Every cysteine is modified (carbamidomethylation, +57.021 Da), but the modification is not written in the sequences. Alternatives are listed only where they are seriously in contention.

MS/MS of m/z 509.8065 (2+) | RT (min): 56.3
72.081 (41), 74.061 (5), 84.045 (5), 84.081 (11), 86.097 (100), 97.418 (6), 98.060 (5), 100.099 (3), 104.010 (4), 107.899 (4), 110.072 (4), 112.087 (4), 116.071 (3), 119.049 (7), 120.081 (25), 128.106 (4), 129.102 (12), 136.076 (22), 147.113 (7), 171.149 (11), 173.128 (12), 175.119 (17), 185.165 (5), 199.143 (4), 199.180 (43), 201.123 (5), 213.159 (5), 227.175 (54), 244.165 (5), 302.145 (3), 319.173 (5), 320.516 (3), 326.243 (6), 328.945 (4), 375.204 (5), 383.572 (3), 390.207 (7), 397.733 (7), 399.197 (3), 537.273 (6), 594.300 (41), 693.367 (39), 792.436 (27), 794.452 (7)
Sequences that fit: {"LLVVGFASGR": "almost certain"}
Modifications: none; Chemical formula: C47H79N13O12; Error: +1.3 ppm; Cleavages seen: 7 of 9; Observed mass: 1017.598 Da
Peak assignments: immonium V (72.081) | immonium L/I (86.097) | immonium R-NH3 (112.087) | immonium F (120.081) | internal VV-CO (171.149) | y1 (175.119) | internal LV-CO (185.165) | internal VV (199.143) | a2 (199.180) | internal LV (213.159) | b2 (227.175) | y3-NH3 (302.145) | y3 (319.173) | b3 (326.243) | internal VGFA (375.204) | y4 (390.207) | y5 (537.273) | y6 (594.300) | y7 (693.367) | y8 (792.436)

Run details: Protease for the digest: trypsin. For these measurements the instrument was Q Exactive and fragmentation was done by HCD.